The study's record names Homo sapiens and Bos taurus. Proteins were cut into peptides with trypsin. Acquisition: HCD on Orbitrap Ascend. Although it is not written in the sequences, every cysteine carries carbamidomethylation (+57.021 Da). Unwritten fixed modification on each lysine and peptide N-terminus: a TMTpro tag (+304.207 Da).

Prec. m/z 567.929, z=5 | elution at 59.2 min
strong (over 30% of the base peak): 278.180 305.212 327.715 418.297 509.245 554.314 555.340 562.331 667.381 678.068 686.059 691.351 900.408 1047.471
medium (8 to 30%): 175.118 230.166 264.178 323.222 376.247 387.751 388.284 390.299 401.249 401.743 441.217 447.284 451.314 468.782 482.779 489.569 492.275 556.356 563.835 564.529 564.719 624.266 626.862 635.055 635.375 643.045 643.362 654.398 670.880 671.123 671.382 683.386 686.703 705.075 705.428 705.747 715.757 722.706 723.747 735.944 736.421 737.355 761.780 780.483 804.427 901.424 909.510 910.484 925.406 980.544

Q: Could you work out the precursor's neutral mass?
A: From (m/z − 1.00728) × 5 we get 2834.609 Da.

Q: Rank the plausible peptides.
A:
- AADEIEKEKELLIHER - 0.99

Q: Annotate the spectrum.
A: 175.12 (y1), 305.21 (cleaved tag), 376.25 (b1), 441.22 (y3), 447.28 (b2), 564.53 (p-NH3^5), 635.06 (y10+++), 643.05 (b9+++), 667.38 (y5), 678.07 (y11+++), 683.39 (b7++), 686.06 (b10+++), 691.35 (b4), 715.76 (y12+++), 723.75 (b11+++), 804.43 (b5), 909.51 (y7)

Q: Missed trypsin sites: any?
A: 2 (after K7 and K9).

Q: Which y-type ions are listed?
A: y1, y3, y5, y7, y10, y11 and y12.

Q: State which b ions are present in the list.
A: b1, b2, b4, b5, b7, b9, b10 and b11.

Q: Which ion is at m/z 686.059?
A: The ion at m/z 686.059 is b10+++, corresponding to the first 10 residues (AADEIEKEKE), charge 3+.